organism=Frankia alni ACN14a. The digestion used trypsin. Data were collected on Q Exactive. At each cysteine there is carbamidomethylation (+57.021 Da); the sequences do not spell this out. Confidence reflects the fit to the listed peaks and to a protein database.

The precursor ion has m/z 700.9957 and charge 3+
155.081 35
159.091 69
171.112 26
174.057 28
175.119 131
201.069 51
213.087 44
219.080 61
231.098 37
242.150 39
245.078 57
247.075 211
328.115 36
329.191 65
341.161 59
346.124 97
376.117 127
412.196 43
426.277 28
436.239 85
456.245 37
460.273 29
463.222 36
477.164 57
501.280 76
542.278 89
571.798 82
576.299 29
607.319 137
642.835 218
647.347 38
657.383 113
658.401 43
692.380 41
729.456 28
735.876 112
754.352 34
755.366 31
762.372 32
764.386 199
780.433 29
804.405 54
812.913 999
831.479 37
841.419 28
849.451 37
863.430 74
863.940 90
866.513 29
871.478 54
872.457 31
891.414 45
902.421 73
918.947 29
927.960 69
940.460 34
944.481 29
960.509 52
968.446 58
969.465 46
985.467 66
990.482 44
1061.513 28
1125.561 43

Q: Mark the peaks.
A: y1 +R = 175.119; y5 = 501.280; y6 +R = 657.383; y6++ = 329.191; y8 +VD = 871.478; y8++ = 436.239; y11++ +GVD = 571.798; y12++ +A = 607.319; y13++ +A = 642.835; y14++ +W = 735.876; y15++ +G = 764.386; y16++ +P = 812.913; y17++ +T = 863.430; y18++ +E = 927.960; y19++ +D = 985.467; b2 +MD = 247.075; b3 +E = 376.117; b4 +T = 477.164; y9-NH3 = 969.465; y11-NH3 = 1125.561; y16-NH3++ = 804.405; y18-H2O++ = 918.947; a2 = 219.080; int. PG = 155.081; int. ET-H2O = 213.087; int. ET = 231.098; int. DE = 245.078; int. DET-H2O = 328.115; int. PGW = 341.161; int. DET = 346.124; int. PGWA = 412.196; Imm-W = 159.091

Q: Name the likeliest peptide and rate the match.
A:
1) MDETPGWAAGVDVDRPSAAR (0.99)

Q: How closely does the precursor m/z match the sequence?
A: The expected m/z is 700.9971, making the error -2.0 ppm.

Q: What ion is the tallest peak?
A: m/z: 812.913 | Ion: y16++ | Description: the last 16 residues (PGWAAGVDVDRPSAAR), charge 2+

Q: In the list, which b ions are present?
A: b2, b3 and b4.